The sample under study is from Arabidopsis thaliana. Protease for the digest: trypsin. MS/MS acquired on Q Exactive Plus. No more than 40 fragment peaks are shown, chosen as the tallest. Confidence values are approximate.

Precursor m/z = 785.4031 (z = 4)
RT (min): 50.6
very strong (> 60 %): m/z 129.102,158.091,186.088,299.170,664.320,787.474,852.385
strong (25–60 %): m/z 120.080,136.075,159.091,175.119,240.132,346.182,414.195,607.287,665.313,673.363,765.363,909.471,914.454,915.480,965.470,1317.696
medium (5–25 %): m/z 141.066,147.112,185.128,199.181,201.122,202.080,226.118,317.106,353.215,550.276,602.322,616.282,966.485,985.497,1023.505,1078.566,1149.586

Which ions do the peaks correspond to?
mz,ion
175.119,y1
346.182,y4
550.276,y6
607.287,y7
664.320,y8
765.363,y9
852.385,y10
965.470,y11
1078.566,y12
1149.586,y13
1317.696,y15
909.471,y19++
186.088,b2
299.170,b3
414.195,b4
914.454,b8
158.091,a2
185.128,int(AL)
201.122,int(IS)
240.132,int(PAA)
120.080,imm(F)
159.091,imm(W)

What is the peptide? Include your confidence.
1. NALDWASRPPNVWADKPAAIISTGGGFGGGR [0.99]

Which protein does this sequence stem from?
NADPH:quinone oxidoreductase (NQR, Q9LK88), residues 101 to 131; the same sequence is also encoded elsewhere (other genes: 2).

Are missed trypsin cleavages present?
No.

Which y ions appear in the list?
y1, y4, y6, y7, y8, y9, y10, y11, y12, y13, y15 and y19.

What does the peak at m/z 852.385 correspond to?
That peak, m/z 852.385, is y10: the last 10 residues (STGGGFGGGR), charge 1+.